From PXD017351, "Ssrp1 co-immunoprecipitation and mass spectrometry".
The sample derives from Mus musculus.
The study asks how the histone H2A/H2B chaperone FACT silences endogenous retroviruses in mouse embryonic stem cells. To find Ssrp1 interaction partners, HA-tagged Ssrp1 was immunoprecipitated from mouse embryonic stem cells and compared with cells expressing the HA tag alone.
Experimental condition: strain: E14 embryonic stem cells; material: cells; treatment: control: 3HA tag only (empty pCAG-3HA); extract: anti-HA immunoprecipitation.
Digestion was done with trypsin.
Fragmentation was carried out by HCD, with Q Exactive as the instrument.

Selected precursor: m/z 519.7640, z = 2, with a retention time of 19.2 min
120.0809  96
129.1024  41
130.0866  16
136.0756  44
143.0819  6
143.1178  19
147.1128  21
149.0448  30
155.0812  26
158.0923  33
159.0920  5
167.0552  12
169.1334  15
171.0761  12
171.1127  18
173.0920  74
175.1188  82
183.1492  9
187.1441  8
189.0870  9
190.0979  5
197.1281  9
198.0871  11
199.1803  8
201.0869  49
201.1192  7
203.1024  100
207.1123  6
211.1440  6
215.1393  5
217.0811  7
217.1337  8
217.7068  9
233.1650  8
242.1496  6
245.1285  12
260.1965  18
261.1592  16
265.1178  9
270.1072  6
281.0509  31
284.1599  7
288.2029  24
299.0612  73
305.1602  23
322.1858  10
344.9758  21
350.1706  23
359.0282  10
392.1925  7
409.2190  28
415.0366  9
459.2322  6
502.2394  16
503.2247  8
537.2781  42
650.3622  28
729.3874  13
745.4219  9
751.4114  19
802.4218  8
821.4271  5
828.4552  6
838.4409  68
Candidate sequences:
- AESTLQSFR | 99%
Mods: none | Formula: C44H71N13O16 | Intensity explained: 45% | Source protein: Vimentin (Vim, P20152) | Organism: Mus musculus | Precursor neutral mass: 1037.513 Da
Annotation: {"120.0809": "imm. F", "158.0923": "y1-NH3", "171.0761": "ST-H2O internal", "173.0920": "a2", "175.1188": "y1", "187.1441": "TL-CO internal", "189.0870": "ST internal", "197.1281": "TL-H2O internal", "201.0869": "b2", "215.1393": "TL internal", "217.0811": "ES internal", "242.1496": "LQ internal", "270.1072": "b3-H2O", "305.1602": "y2-NH3", "322.1858": "y2", "392.1925": "y3-NH3", "409.2190": "y3", "537.2781": "y4", "650.3622": "y5", "751.4114": "y6", "838.4409": "y7"}